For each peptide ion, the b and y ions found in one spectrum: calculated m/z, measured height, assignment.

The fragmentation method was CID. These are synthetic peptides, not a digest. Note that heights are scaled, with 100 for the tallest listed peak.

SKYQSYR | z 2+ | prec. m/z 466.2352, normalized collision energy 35
175.1190|5(y1) 216.1343|19(b2) 254.1317|1(b4^2+) 277.1401|1(y4^2+) 338.1823|3(y2)
358.6718|1(y5^2+) 379.1976|10(b3) 422.7192|10(y6^2+) 425.2143|12(y3) 507.2562|2(b4)
553.2729|26(y4) 716.3362|100(y5) 757.3515|4(b6)

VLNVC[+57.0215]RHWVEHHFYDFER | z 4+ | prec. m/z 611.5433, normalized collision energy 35
213.1598|3(b2) 283.6321|2(y4^2+) 327.2027|2(b3) 426.2711|5(b4) 427.1879|1(y9^3+)
438.6980|3(y6^2+) 440.2345|4(b7^2+) 451.2299|10(y3) 507.2274|27(y7^2+) 522.2371|2(y11^3+)
523.2615|26(b12^3+) 533.2742|3(b8^2+) 566.2569|10(y4) 572.2843|16(b13^3+) 575.7569|21(y8^2+)
582.8084|3(b9^2+) 626.6387|2(b14^3+) 640.2782|1(y9^2+) 647.3297|19(b10^2+) 664.9811|13(b15^3+)
673.3007|12(y14^3+) 689.8124|9(y10^2+) 706.3235|17(y15^3+) 714.0038|2(b16^3+) 715.8591|20(b11^2+)
729.3203|28(y5) 742.4028|2(b6) 744.3378|100(y16^3+) 757.0181|8(b17^3+) 782.0325|25(y17^3+)
782.8521|27(y11^2+) 784.3886|12(b12^2+) 851.3815|2(y12^2+) 876.3887|19(y6) 879.4618|3(b7)
1013.4476|2(y7)

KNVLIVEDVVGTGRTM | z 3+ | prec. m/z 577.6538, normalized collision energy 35
243.1452|4(b2) 251.1060|13(y2) 311.6525|4(y6^2+) 334.2287|2(b6^2+) 342.2136|2(b3)
361.1867|13(y7^2+) 407.2071|9(y3) 455.2976|9(b4) 456.2635|16(b8^2+) 464.2286|58(y4)
505.7977|60(b9^2+) 532.7557|9(y10^2+) 555.3319|96(b10^2+) 565.2762|89(y5) 568.3817|51(b5)
583.8426|11(b11^2+) 622.2977|96(y6) 634.3665|87(b12^2+) 638.8319|2(y12^2+) 662.8772|16(b13^2+)
667.4501|11(b6) 695.3740|4(y13^2+) 721.3661|29(y7) 740.9277|100(b14^2+) 744.9081|9(y14^2+)
791.4516|67(b15^2+) 796.4927|7(b7) 801.9296|7(y15^2+) 911.5197|29(b8) 1010.5881|44(b9)
1109.6565|7(b10)

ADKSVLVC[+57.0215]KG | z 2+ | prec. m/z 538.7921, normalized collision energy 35
187.0713|4(b2) 204.1343|10(y2) 288.6623|21(y5^2+) 315.1663|8(b3) 338.1965|2(y6^2+)
357.2133|1(b7^2+) 364.1649|47(y3) 402.1983|12(b4) 437.2286|14(b8^2+) 445.7600|100(y8^2+)
463.2333|36(y4) 501.2667|42(b5) 503.2735|18(y9^2+) 576.3174|44(y5) 614.3508|23(b6)
675.3858|30(y6) 713.4192|40(b7) 762.4178|60(y7) 873.4499|26(b8) 890.5128|4(y8)